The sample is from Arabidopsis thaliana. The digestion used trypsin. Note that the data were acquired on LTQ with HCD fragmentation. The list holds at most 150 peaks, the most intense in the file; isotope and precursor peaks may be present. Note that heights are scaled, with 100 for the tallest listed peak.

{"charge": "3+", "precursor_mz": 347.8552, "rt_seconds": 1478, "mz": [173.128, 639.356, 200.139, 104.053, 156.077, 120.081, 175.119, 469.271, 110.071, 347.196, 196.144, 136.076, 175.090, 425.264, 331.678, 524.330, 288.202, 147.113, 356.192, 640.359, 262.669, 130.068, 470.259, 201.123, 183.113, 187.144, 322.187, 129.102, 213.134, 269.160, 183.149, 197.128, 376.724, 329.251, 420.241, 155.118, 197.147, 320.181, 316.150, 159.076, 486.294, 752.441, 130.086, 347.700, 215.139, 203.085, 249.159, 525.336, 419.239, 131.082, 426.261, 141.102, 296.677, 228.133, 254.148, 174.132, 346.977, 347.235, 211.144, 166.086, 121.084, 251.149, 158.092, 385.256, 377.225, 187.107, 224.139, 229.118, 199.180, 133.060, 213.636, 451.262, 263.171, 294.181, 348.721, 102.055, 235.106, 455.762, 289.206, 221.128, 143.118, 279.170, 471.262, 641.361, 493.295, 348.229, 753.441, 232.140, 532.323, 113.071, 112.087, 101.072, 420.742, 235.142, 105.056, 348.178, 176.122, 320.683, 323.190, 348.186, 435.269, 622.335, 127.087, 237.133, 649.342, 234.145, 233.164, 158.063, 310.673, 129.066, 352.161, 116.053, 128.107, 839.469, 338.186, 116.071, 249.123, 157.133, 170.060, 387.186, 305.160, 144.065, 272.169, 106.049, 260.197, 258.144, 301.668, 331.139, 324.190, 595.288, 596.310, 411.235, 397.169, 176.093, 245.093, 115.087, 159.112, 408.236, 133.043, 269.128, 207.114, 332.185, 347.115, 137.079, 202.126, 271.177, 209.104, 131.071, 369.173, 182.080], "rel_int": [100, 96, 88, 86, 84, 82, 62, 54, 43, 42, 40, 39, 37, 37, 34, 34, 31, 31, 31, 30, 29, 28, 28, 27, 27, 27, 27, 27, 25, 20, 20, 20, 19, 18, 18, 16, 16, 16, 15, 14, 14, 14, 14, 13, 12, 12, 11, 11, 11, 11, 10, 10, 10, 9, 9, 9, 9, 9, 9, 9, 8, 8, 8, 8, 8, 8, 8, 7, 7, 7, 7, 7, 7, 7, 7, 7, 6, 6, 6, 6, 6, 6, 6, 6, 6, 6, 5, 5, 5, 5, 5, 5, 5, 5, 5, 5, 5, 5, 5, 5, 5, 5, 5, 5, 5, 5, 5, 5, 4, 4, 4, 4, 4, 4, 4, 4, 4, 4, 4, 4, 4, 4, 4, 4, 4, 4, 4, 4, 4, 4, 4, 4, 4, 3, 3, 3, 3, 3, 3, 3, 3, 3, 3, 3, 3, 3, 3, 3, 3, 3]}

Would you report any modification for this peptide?
No, none to report.

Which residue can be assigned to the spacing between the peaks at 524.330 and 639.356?
For a gap of 115.026, the match is aspartate (D), with residue mass 115.027.

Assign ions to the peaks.
imm M 104.053; imm M iso1 105.056; imm H 110.071; imm R-NH3 112.087; y1-NH3 158.092; a2 175.090; y1 175.119; a2 iso1 176.093; y1 iso1 176.122; b2 203.085; y3²⁺ 213.134; y3²⁺ iso1 213.636; y4²⁺ 262.669; y4²⁺ iso1 263.171; y2-NH3 271.177; y2 288.202; y2 iso1 289.206; internal-SID 316.150; y5²⁺ 320.181; y5²⁺ iso1 320.683; internal-DVH 352.161; y6²⁺ 376.724; y6²⁺ iso1 377.225; internal-ASID 387.186; y3-NH3 408.236; y7-H2O²⁺ 411.235; y7²⁺ 420.241; y7²⁺ iso1 420.742; y3 425.264; y8²⁺ 455.762; y4 524.330; y4 iso1 525.336; y5-NH3 622.335; y5 639.356; y5 iso1 640.359; y5 iso2 641.361; y6 752.441; y6 iso1 753.441; y7 839.469

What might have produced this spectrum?
MASIDVHLR (99%)